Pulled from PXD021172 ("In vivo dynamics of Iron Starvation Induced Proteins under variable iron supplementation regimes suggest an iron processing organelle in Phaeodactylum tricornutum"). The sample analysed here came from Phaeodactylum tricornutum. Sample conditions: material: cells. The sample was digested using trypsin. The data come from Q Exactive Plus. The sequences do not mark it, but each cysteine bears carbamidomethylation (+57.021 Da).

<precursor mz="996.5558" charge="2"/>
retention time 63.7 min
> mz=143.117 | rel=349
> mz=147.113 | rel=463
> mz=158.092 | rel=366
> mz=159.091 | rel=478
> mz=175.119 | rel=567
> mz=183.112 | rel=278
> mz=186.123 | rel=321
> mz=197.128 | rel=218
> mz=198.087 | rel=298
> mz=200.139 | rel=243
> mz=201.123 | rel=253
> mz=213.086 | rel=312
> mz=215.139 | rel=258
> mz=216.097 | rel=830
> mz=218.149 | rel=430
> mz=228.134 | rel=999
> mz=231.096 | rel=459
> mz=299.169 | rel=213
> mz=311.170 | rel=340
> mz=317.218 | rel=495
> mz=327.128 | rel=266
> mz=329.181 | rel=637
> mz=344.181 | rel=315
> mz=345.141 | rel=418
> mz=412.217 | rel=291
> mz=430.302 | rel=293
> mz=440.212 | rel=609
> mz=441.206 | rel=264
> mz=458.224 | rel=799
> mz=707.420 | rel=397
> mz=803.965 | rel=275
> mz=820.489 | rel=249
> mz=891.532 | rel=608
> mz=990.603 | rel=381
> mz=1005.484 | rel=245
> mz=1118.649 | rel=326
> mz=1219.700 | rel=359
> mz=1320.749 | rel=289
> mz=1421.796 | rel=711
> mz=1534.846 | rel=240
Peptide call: INTEITTTQVALNYIVAK (secure, 99%)
PTMs: none
Formula: C89H150N22O29
Monoisotopic mass: 1991.0939 Da
Intensity explained: 75%
Source protein: NADP-dependent oxidoreductase domain-containing protein (PTTT1_LOCUS48440, A0A8J9SI67)
Organism: Phaeodactylum tricornutum
Residues the ladder does not order: I1-N2, L12-Y14
Labelled peaks:
> mz=143.117 | rel=349 | id=?
> mz=147.113 | rel=463 | id=y1
> mz=158.092 | rel=366 | id=?
> mz=159.091 | rel=478 | id=?
> mz=175.119 | rel=567 | id=?
> mz=183.112 | rel=278 | id=?
> mz=186.123 | rel=321 | id=?
> mz=197.128 | rel=218 | id=int(IT-H2O)
> mz=198.087 | rel=298 | id=int(NT-H2O)
> mz=200.139 | rel=243 | id=a2
> mz=201.123 | rel=253 | id=y2-NH3
> mz=213.086 | rel=312 | id=int(TE-H2O)
> mz=215.139 | rel=258 | id=int(IT)
> mz=216.097 | rel=830 | id=int(NT)
> mz=218.149 | rel=430 | id=y2
> mz=228.134 | rel=999 | id=b2
> mz=231.096 | rel=459 | id=int(TE)
> mz=299.169 | rel=213 | id=int(QVA)
> mz=311.170 | rel=340 | id=b3-H2O
> mz=317.218 | rel=495 | id=y3
> mz=327.128 | rel=266 | id=int(NTE-H2O)
> mz=329.181 | rel=637 | id=b3
> mz=344.181 | rel=315 | id=int(TEI)
> mz=345.141 | rel=418 | id=int(NTE)
> mz=412.217 | rel=291 | id=?
> mz=430.302 | rel=293 | id=y4
> mz=440.212 | rel=609 | id=b4-H2O
> mz=441.206 | rel=264 | id=?
> mz=458.224 | rel=799 | id=b4
> mz=707.420 | rel=397 | id=?
> mz=803.965 | rel=275 | id=?
> mz=820.489 | rel=249 | id=y7
> mz=891.532 | rel=608 | id=y8
> mz=990.603 | rel=381 | id=y9
> mz=1005.484 | rel=245 | id=?
> mz=1118.649 | rel=326 | id=y10
> mz=1219.700 | rel=359 | id=y11
> mz=1320.749 | rel=289 | id=y12
> mz=1421.796 | rel=711 | id=y13
> mz=1534.846 | rel=240 | id=?